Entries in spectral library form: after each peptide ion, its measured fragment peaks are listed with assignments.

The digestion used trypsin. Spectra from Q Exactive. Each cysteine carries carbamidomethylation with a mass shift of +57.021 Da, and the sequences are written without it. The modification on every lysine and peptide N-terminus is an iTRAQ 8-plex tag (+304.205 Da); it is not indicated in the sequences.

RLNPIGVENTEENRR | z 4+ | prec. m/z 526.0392
102.055 31 imm. E
112.087 21 imm. R-NH3
129.102 26 internal-GV-CO
143.101 8
145.098 5
157.097 7 internal-GV
161.111 13
175.119 39 y1
183.149 27
185.129 15
201.182 22
219.193 24
223.136 40 y3++
231.159 14 b1++
268.165 20 internal-PIG
286.175 5
287.656 19 y4++
289.160 5
304.227 7
305.209 13 intact tag
330.725 8
336.209 7 b3-NH3++
339.201 7
344.722 35 b3++
379.251 7
393.248 51 b4++
402.700 7 y6++
404.276 17
428.236 13 y3-NH3
435.793 18
444.283 34
449.791 24 b5++
451.315 27
459.721 23 y7++
478.301 100 b6++
513.837 6
521.538 5 parent-H2O++++
521.790 6 parent-H2O++++ iso1
522.034 14
524.239 6 y8++
527.836 29 b7++
539.261 5
557.279 19 y4-NH3
557.370 20 b2-NH3
562.344 14
579.371 16
592.356 33 b8++
602.288 46 y10++
635.399 15
647.431 11
649.366 8
649.878 5
654.023 7
654.349 6
658.831 15 y11++
671.411 26 b3-NH3
686.318 20 y5-NH3
688.435 15 b3
693.452 6
707.355 20 y12++
707.856 29 y12++ iso1
736.399 5
901.407 5 y7-NH3
955.591 16 b6
Chance of being right: 99%

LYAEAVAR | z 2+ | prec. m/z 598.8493
136.076 11 imm. Y
139.087 6
143.101 10
145.110 5
147.108 10
158.093 9 y1-NH3
171.113 7 internal-AV
175.118 62 y1
201.182 37
203.183 8
205.190 6
219.194 7
229.129 8 y2-NH3
235.108 7 internal-YA
246.155 7 y2
272.124 8 internal-AEA
305.210 8 intact tag
328.200 6 y3-NH3
380.256 6
390.302 7 a1
416.264 33 y4
418.294 42 b1
545.304 7 y5
581.356 7 b2
616.342 22 y6
779.400 58 y7
781.429 19 b4
852.472 8 b5
892.489 100
978.501 18
1036.597 7
1048.578 9
1050.581 17
1052.584 23
1054.583 8
1056.593 7
1169.031 7
Chance of being right: 99%